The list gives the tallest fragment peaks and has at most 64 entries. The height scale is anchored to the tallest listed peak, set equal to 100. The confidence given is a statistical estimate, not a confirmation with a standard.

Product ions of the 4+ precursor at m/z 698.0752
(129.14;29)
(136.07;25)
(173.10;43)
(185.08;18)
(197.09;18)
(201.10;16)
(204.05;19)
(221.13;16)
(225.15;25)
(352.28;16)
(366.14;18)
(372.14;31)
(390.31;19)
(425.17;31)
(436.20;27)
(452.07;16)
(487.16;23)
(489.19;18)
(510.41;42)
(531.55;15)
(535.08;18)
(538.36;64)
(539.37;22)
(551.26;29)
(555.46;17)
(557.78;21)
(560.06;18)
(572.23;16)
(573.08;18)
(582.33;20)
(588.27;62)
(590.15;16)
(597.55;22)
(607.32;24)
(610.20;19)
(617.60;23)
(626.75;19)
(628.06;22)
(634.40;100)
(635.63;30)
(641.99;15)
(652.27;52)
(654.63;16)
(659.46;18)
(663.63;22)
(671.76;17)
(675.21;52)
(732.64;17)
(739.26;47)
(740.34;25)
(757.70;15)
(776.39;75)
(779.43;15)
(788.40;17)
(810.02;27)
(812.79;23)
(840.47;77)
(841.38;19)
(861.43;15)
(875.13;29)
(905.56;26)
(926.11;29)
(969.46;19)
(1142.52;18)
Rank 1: SLSHLPLHSNKEDGYDGVTSTDNM(ox)R (prob. 0.99)
Theoretical neutral mass: 2788.2722 Da
Fragment assignments:
(129.14;29) <unassigned>
(136.07;25) <Imm-Y>
(173.10;43) <a_2>
(185.08;18) <unassigned>
(197.09;18) <unassigned>
(201.10;16) <b_2>
(204.05;19) <unassigned>
(221.13;16) <unassigned>
(225.15;25) <unassigned>
(352.28;16) <unassigned>
(366.14;18) <unassigned>
(372.14;31) <unassigned>
(390.31;19) <unassigned>
(425.17;31) <b_4>
(436.20;27) <y_3>
(452.07;16) <unassigned>
(487.16;23) <unassigned>
(489.19;18) <unassigned>
(510.41;42) <unassigned>
(531.55;15) <unassigned>
(535.08;18) <unassigned>
(538.36;64) <b_5>
(539.37;22) <b_5 M+1>
(551.26;29) <y_4>
(555.46;17) <unassigned>
(557.78;21) <unassigned>
(560.06;18) <unassigned>
(572.23;16) <unassigned>
(573.08;18) <unassigned>
(582.33;20) <unassigned>
(588.27;62) <unassigned>
(590.15;16) <unassigned>
(597.55;22) <unassigned>
(607.32;24) <unassigned>
(610.20;19) <unassigned>
(617.60;23) <unassigned>
(626.75;19) <unassigned>
(628.06;22) <unassigned>
(634.40;100) <unassigned>
(635.63;30) <unassigned>
(641.99;15) <unassigned>
(652.27;52) <y_5>
(654.63;16) <unassigned>
(659.46;18) <unassigned>
(663.63;22) <unassigned>
(671.76;17) <unassigned>
(675.21;52) <unassigned>
(732.64;17) <unassigned>
(739.26;47) <y_6>
(740.34;25) <y_6 M+1>
(757.70;15) <unassigned>
(776.39;75) <unassigned>
(779.43;15) <unassigned>
(788.40;17) <y_14^2>
(810.02;27) <unassigned>
(812.79;23) <unassigned>
(840.47;77) <unassigned>
(841.38;19) <unassigned>
(861.43;15) <unassigned>
(875.13;29) <unassigned>
(905.56;26) <unassigned>
(926.11;29) <b_17^2>
(969.46;19) <unassigned>
(1142.52;18) <unassigned>

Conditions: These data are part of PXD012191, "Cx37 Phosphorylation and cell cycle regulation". Species sampled: Mus musculus. Experimental condition: strain: iRin37-WT (rat insulinoma cell line); material: cells, immunoprecipitated Cx37 gel band; genotype: doxycycline-inducible wild type Cx37; time: 24 h doxycycline induction; extract: Cx37 immunoprecipitation, in-gel trypsin digest. The spectra were recorded on Orbitrap Fusion Lumos. Fragment tolerance: 0.5 m/z.